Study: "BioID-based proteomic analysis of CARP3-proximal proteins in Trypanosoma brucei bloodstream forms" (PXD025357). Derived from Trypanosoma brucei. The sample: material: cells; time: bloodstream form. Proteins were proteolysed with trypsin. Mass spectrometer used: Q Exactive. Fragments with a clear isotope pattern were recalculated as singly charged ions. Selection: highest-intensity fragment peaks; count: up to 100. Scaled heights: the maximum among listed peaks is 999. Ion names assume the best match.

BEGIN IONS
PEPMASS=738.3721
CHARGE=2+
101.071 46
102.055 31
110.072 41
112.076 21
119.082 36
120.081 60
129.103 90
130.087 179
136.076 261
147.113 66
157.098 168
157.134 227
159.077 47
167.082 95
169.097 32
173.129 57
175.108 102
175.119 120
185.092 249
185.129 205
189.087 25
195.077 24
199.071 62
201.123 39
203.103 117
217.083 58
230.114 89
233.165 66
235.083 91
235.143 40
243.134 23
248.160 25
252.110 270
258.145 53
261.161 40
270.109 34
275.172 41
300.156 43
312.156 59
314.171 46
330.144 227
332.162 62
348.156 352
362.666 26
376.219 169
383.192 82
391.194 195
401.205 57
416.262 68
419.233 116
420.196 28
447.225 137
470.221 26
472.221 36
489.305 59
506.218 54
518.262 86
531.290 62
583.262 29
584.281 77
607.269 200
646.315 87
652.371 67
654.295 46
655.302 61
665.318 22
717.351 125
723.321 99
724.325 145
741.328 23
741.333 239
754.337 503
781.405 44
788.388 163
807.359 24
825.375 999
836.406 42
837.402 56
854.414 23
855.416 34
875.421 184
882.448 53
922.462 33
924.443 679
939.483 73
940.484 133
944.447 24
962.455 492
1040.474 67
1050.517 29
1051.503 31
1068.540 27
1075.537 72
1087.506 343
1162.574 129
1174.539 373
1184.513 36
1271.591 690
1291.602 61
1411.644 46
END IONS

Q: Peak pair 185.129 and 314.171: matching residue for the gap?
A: The residue matching the gap of 129.042 is glutamate (E), residue mass 129.043.

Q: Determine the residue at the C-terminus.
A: R, arginine.

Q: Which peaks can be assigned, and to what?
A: 101.071 = Q immonium | 102.055 = E immonium | 157.134 = a2 | 175.119 = y1 | 185.129 = b2 | 314.171 = b3 | 383.192 = b4-H2O | 401.205 = b4 | 416.262 = y3 | 531.290 = y4 | 646.315 = y5 | 717.351 = y6 | 788.388 = y7 | 875.421 = y8 | 944.447 = y9-H2O | 962.455 = y9 | 1075.537 = y10 | 1162.574 = y11 | 1291.602 = y12

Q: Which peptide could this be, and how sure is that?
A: AIESLSSAADDIQR
Conf.: 99%

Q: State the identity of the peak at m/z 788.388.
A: The peak at m/z 788.388 is assigned to y7, which represents the last 7 residues (AADDIQR), charge 1+.